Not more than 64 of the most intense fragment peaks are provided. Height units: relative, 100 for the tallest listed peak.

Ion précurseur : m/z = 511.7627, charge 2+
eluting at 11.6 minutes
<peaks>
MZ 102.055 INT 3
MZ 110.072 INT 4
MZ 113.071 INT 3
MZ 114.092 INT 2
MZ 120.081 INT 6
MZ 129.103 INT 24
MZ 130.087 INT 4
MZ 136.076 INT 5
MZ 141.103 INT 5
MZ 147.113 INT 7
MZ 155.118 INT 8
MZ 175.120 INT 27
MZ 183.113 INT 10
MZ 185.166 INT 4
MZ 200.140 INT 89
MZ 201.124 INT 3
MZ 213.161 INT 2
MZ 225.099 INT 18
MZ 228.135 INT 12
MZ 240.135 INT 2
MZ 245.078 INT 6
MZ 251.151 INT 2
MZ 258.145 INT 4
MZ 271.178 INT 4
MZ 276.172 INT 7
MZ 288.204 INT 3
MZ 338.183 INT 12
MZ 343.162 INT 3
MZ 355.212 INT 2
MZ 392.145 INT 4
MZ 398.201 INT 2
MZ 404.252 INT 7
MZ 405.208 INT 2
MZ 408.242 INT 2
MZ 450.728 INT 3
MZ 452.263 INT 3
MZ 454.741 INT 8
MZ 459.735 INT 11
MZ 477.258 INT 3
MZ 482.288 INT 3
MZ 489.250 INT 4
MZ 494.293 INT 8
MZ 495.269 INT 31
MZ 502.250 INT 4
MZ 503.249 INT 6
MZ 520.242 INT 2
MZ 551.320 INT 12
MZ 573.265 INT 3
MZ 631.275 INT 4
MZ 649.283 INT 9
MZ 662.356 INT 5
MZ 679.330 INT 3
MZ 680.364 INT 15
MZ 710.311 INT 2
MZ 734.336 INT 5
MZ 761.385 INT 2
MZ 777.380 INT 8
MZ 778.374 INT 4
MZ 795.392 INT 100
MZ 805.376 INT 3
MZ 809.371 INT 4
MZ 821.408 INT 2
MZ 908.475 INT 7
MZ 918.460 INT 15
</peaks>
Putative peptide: NIDEFKEK
Match probability: 50%
Close rivals: NLDEFKEK (prob. 50%)
Observed mass: 1021.511 Da
Labelled peaks, assuming the first:
* 102.055 = immonium E
* 120.081 = immonium F
* 129.103 = y(1)-H2O
* 130.087 = y(1)-NH3
* 147.113 = y(1)
* 200.140 = a(2)
* 228.135 = b(2)
* 245.078 = int DE
* 258.145 = y(2)-H2O
* 276.172 = int FK
* 343.162 = b(3)
* 392.145 = int DEF
* 398.201 = y(6)++
* 404.252 = y(3)
* 454.741 = y(7)++
* 503.249 = precursor-NH3++
* 520.242 = int DEFK
* 551.320 = y(4)
* 662.356 = y(5)-H2O
* 680.364 = y(5)
* 777.380 = y(6)-H2O
* 795.392 = y(6)
* 908.475 = y(7)

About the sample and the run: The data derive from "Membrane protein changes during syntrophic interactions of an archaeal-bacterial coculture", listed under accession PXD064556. The study's record names Nitratidesulfovibrio vulgaris str. Hildenborough and Methanococcus maripaludis S2. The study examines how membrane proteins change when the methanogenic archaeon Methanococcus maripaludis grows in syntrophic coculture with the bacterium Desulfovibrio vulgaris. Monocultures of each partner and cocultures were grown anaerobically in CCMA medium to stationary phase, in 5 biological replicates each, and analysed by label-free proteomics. Experimental condition: material: whole cells; medium: CCMA medium, anaerobic, 37 °C; time: stationary phase. The proteins underwent trypsin digestion. Measured on Orbitrap Exploris 480 (HCD).